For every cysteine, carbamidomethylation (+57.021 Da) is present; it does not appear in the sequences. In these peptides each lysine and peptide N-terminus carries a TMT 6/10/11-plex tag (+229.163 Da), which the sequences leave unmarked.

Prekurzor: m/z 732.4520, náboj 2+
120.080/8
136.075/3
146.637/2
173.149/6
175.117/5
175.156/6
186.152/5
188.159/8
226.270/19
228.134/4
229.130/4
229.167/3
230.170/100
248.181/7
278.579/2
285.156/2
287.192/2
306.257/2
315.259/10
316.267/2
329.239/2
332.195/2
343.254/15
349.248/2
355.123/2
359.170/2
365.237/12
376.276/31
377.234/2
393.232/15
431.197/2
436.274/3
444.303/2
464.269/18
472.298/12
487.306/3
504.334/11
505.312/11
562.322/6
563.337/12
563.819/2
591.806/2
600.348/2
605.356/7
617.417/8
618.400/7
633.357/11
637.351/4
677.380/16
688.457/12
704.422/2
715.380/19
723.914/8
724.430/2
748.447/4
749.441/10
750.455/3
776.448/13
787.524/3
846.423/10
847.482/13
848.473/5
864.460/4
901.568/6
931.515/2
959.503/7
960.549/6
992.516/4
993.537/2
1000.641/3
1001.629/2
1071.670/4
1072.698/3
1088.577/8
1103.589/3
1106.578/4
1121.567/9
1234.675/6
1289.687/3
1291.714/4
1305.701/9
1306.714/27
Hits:
1. YAVNVALQK - near certain, 99%
Modified residues: only the fixed ones
Calculated mass: 1462.8913 Da
Matched intensity: 45%
Backbone bonds with an ion: 8 of 8
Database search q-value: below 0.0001
Protein: Fanconi anemia group I protein (FANCI, Q9NVI1)
Neutral mass: 1462.889 Da
Marked peaks: 136.075 -> Imm-Y, 230.170 -> cleaved tag, 285.156 -> int. AVN, 365.237 -> a1, 376.276 -> y1, 393.232 -> b1, 436.274 -> a2, 464.269 -> b2, 487.306 -> y2-NH3, 504.334 -> y2, 563.337 -> b3, 617.417 -> y3, 677.380 -> b4, 688.457 -> y4, 776.448 -> b5, 787.524 -> y5, 847.482 -> b6, 901.568 -> y6, 1000.641 -> y7, 1071.670 -> y8

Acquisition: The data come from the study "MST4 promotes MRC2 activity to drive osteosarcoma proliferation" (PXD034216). The sample derives from Homo sapiens. The sample: strain: SaOS-2; material: osteosarcoma cells; tmt mix: MST4 overexpression and empty vector control, three replicates each. Digestion enzyme: trypsin. Recorded with HCD fragmentation (instrument: Orbitrap Fusion).